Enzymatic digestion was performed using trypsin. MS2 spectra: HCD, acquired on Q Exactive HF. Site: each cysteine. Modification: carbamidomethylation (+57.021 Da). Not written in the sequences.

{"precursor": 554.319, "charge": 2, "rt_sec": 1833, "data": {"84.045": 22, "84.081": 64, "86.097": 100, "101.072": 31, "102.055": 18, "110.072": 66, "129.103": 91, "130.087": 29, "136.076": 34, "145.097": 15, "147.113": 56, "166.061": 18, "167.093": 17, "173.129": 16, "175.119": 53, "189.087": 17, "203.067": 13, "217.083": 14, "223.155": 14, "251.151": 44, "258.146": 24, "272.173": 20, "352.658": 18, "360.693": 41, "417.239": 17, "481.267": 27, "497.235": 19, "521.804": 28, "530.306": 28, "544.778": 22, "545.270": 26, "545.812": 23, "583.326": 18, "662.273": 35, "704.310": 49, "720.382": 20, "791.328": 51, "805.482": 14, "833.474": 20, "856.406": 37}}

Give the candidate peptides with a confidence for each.
1) RVPTEHLQK (strong)

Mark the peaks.
ion	m/z
imm(E-18)	84.045
imm(K-17)	84.081
imm(L/I)	86.097
imm(Q)	101.072
imm(E)	102.055
imm(H)	110.072
y_1-18	129.103
y_1-17	130.087
y_1	147.113
y_2-17	258.146
b_6^2+	360.693
b_7^2+	417.239
b_8^2+	481.267
precursor-17^2+	545.812
b_5	583.326
b_6	720.382
b_7	833.474

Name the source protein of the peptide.
CASP8-associated protein 2 (CASP8AP2, Q9UKL3), residues 491 to 499.

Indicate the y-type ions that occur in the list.
y1.

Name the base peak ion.
The peak at m/z 86.097 is imm(L/I): the immonium ion of leucine or isoleucine.